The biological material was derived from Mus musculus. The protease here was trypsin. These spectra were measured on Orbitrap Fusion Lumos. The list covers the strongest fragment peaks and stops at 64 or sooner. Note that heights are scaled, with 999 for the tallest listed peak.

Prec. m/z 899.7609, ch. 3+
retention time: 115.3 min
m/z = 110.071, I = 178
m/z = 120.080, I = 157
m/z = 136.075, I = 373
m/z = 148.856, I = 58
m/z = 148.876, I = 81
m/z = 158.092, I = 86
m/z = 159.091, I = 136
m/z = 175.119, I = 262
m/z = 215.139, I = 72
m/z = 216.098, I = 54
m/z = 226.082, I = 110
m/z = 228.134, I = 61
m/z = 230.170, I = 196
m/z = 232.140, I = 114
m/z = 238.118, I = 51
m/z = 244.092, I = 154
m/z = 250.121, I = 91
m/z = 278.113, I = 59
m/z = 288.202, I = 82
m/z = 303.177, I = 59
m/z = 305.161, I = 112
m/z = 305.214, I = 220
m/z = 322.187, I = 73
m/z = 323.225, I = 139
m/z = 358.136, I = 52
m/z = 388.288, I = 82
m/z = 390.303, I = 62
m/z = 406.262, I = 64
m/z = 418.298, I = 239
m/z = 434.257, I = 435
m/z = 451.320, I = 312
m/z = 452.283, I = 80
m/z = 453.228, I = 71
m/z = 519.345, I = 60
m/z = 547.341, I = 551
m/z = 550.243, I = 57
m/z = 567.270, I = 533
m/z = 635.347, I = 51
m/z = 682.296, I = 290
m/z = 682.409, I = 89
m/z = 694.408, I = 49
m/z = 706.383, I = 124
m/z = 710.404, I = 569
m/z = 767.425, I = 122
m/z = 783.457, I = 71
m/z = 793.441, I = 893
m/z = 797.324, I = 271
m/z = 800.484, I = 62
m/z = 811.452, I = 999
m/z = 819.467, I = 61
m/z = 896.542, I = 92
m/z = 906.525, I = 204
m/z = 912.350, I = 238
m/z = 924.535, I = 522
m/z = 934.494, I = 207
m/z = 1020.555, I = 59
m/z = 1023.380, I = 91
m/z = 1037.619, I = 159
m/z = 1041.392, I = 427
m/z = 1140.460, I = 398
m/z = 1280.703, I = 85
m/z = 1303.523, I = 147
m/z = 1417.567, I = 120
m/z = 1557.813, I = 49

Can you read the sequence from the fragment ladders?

The 3+ precursor at m/z 899.7609 corresponds to a neutral mass of 2696.261 Da.

y series | from C-terminus | start H2O + H+ (19.018):
y1 175.119: +156.101 = R
y2 322.187: +147.068 = F
y3 453.228: +131.041 = M
y4 567.270: +114.042 = N
y5 682.296: +115.026 = D
y6 797.324: +115.028 = D
y7 912.350: +115.026 = D
y8 1041.392: +129.042 = E
y9 1140.460: +99.068 = V
y10 1303.523: +163.063 = Y
y11 1417.567: +114.044 = N
Going from the last y ion to the whole peptide (MH+): 1279.70 = a gap, left open

Stepping through the b ions from the N-terminus, beginning from a proton (1.007):
b1 434.257: +433.250 = E with the terminal +304.21
b2 547.341: +113.084 = L/I
b3 710.404: +163.063 = Y
b4 811.452: +101.048 = T
b5 924.535: +113.083 = L/I
b6 1037.619: +113.084 = L/I
b8 1280.703: +243.084 = maybe D + Q, or E + N, or G + W; order not shown
b10 1557.813: +277.110 = maybe N + Y; order not shown

That gives [TMTpro]-ELYTLL{243.084}NYVEDDDNMFR; these steps do not settle the rest. Read L as L or I.

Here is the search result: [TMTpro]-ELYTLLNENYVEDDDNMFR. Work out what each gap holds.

Gap 243.084 -> NE (243.086)
The whole peptide comes to 2696.260 Da, against 2696.261 measured.

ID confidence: 99%
Peak labels:
| m/z | ion |
|---|---|
| 120.080 | immonium F |
| 136.075 | immonium Y |
| 158.092 | y1-NH3 |
| 175.119 | y1 |
| 215.139 | TL internal |
| 216.098 | NE-CO internal |
| 226.082 | NE-H2O internal |
| 228.134 | LN internal |
| 244.092 | NE internal |
| 250.121 | NY-CO internal |
| 278.113 | NY internal |
| 305.161 | y2-NH3 |
| 305.214 | whole tag |
| 322.187 | y2 |
| 358.136 | NEN internal |
| 406.262 | a1 |
| 434.257 | b1 |
| 453.228 | y3 |
| 519.345 | a2 |
| 547.341 | b2 |
| 550.243 | y4-NH3 |
| 567.270 | y4 |
| 682.296 | y5 |
| 682.409 | a3 |
| 710.404 | b3 |
| 783.457 | a4 |
| 793.441 | b4-H2O |
| 797.324 | y6 |
| 811.452 | b4 |
| 896.542 | a5 |
| 906.525 | b5-H2O |
| 912.350 | y7 |
| 924.535 | b5 |
| 1023.380 | y8-H2O |
| 1037.619 | b6 |
| 1041.392 | y8 |
| 1140.460 | y9 |
| 1280.703 | b8 |
| 1303.523 | y10 |
| 1417.567 | y11 |
| 1557.813 | b10 |